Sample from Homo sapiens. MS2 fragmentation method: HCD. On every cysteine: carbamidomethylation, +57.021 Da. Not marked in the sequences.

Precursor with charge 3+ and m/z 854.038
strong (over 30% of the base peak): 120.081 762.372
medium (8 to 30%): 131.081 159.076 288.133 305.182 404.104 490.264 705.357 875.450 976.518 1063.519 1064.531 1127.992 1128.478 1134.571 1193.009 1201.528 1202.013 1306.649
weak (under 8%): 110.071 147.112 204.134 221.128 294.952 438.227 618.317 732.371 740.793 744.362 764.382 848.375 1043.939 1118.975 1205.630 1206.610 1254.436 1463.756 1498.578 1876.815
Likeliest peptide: [Acetyl]-FCVDCETYHTAASTLGSQGQTGK (0.99)
Modified residues: acetylation on the N-terminus | Calculated monoisotopic mass: 2559.1006 Da | Intensity explained: 73% | Bond coverage: 13 of 22 | Source protein: Mediator of RNA polymerase II transcription subunit 20 (MED20, Q9H944) | Precursor neutral mass: 2559.092 Da | Residues whose order the peaks leave open: F1-H9, G19-Q20
Interpreted peaks: 147.112 (y1); 204.134 (y2); 305.182 (y3); 490.264 (y5); 618.317 (y6); 705.357 (y7); 762.372 (y8); 875.450 (y9); 438.227 (y9^2+); 976.518 (y10); 1063.519 (y11); 1134.571 (y12); 1205.630 (y13); 1306.649 (y14); 1254.436 (b9); 1128.478 (b20^2+); 744.362 (y8-18); 848.375 (precursor-17^3+); 131.081 (internal-AS-28); 159.076 (internal-AS); 110.071 (imm. H); 120.081 (imm. F); 1064.531 (y11 isotope)